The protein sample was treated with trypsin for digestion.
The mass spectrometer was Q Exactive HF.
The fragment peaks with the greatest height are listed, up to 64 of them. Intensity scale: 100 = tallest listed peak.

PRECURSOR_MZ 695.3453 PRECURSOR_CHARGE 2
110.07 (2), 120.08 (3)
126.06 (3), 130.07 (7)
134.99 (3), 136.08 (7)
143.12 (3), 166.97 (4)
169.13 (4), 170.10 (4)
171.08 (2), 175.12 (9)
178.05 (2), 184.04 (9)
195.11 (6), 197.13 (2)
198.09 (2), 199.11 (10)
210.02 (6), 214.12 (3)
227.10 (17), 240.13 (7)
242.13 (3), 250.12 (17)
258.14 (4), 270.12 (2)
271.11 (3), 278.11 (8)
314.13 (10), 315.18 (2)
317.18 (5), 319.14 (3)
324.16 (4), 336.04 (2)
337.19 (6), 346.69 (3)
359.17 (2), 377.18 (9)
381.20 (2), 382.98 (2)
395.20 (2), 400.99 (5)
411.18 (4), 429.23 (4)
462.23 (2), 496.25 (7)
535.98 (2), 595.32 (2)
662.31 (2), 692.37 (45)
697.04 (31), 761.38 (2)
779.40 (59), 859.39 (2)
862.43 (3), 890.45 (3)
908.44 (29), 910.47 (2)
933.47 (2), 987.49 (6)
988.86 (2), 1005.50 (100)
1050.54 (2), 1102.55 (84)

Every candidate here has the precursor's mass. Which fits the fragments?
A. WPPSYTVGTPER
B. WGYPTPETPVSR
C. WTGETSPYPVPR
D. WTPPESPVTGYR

D

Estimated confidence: 0.99
Matched peaks:
136.08 imm(Y)
169.13 internal PV-CO
175.12 y1
195.11 internal PP
197.13 internal PV
199.11 internal TP
227.10 internal PE
240.13 internal VTG-H2O
258.14 internal VTG
270.12 b2-H2O
314.13 internal PES
324.16 internal PPE
346.69 y6++
381.20 y7-H2O++
395.20 y3
411.18 internal PPES
496.25 y4
595.32 y5
692.37 y6
779.40 y7
908.44 y8
987.49 y9-H2O
1005.50 y9
1102.55 y10